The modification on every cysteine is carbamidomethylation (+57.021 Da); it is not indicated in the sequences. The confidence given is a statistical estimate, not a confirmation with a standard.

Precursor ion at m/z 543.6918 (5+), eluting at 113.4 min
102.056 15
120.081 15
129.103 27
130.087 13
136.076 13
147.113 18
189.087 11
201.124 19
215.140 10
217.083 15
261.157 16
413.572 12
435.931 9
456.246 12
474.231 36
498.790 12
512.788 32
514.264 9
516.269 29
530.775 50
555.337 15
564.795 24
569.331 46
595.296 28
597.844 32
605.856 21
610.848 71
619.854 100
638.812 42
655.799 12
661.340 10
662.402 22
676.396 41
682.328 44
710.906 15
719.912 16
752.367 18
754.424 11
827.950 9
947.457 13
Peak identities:
imm E: 102.056
y1-H2O: 129.103
y1-NH3: 130.087
y1: 147.113
internal-SE-CO: 189.087
internal-LS: 201.124
internal-LT: 215.140
internal-SE: 217.083
y2: 261.157
b10^3: 413.572
b7^2: 456.246
y8^2: 474.231
b8^2: 512.788
y9^2: 530.775
b9^2: 569.331
y10^2: 595.296
b10-H2O^2: 610.848
b10^2: 619.854
y11^2: 638.812
b11^2: 676.396
y12^2: 682.328
b12-H2O^2: 710.906
b12^2: 719.912
b13-H2O^2: 754.424
b14^2: 827.950
y8: 947.457
Proposed sequence: NERVQRQLLTLSSELSQARDENK (prob. 99%)
Molecular formula: C111H192N38O41
Calculated mass: 2713.4107 Da
Explained intensity: 75%
Protein match: Ezrin (EZR, P15311)
Species: Homo sapiens
Observed mass: 2713.423 Da

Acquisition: In terms of species, the sample is from Homo sapiens. Sample conditions: method: Q Exactive, LC-MS/MS. Proteolysis: trypsin. The spectra were recorded with HCD fragmentation.